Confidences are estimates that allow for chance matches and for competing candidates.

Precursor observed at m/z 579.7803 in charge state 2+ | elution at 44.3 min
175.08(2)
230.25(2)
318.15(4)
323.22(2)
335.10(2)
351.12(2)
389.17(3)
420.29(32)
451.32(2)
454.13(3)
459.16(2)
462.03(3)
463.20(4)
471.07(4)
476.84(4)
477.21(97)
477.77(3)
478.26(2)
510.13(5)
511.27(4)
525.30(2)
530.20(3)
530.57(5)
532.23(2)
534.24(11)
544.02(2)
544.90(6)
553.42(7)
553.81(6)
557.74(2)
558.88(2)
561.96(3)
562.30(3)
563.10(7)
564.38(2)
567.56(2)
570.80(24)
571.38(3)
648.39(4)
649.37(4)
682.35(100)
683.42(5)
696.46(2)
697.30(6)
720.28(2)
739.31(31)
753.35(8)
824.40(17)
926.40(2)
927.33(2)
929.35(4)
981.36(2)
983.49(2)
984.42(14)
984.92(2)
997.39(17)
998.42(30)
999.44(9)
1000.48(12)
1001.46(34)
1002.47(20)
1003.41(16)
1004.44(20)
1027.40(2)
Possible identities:
  [TMTpro]-DFDAAC[Carbamidomethyl]R - 99%
PTMs: a TMTpro tag on the N-terminus and carbamidomethylation on C6 | Bond coverage: 5 of 6 | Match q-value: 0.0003 | Protein: SgaA (KY5_0274, A0A291Q127) | Organism: Streptomyces formicae | Neutral mass: 1157.546 Da | Order not shown by the fragments: F2-D3
Peak labels: y1 175.08 | y2-NH3 318.15 | y2 335.10 | y3-NH3 389.17 | b1 420.29 | y4-H2O 459.16 | y4 477.21 | prec-H2O 2+ 570.80 | b3 682.35 | b3 M+1 683.42 | y6 739.31 | b4 753.35 | b5 824.40 | b6 984.42

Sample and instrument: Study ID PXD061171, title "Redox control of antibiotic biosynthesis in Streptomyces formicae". The origin of the sample is Streptomyces formicae. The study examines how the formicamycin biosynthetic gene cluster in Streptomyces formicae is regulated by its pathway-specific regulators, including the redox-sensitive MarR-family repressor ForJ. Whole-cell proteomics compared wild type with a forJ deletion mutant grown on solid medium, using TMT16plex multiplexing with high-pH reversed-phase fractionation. Experimental condition: material: whole-cell biomass; medium: SFM agar; time: 5 days growth. Proteins were subjected to digestion with trypsin. Spectra were recorded on Orbitrap Eclipse using CID fragmentation. MS2 resolution: low (0.5 m/z tolerance).